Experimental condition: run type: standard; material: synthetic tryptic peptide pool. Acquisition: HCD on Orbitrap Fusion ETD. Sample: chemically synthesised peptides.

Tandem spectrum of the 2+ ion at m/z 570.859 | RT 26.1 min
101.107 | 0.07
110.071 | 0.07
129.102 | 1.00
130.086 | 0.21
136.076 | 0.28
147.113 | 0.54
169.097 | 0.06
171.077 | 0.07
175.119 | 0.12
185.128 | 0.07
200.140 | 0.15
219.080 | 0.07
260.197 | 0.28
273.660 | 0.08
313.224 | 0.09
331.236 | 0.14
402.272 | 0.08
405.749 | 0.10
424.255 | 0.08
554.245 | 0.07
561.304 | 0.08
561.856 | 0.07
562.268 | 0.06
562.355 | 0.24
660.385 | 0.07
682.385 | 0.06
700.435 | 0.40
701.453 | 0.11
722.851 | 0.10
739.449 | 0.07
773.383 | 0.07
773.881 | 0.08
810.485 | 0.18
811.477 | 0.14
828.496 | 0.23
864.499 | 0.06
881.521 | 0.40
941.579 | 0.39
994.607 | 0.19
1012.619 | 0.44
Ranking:
1. KALQGQLAALK (confident, 99%)
Mods: none
Formula: C51H93N15O14
Bond coverage: 8 of 10
Specificity: one end was not made by the enzyme
Order taken from the database: G5-L7
Peaks accounted for:
- 147.113: y1 +K
- 260.197: y2 +L
- 331.236: y3 +A
- 402.272: y4 +A
- 700.435: y7 +GQL
- 828.496: y8 +Q
- 941.579: y9 +L
- 1012.619: y10 +A
- 200.140: b2 +KA
- 313.224: b3 +L
- 739.449: b7
- 810.485: b8 +A
- 405.749: b8++
- 881.521: b9 +A
- 994.607: b10 +L
- 129.102: y1-H2O
- 130.086: y1-NH3
- 811.477: y8-NH3
- 424.255: b4-NH3
- 864.499: b9-NH3
- 101.107: a1
- 561.856: prec-H2O++
- 185.128: AL internal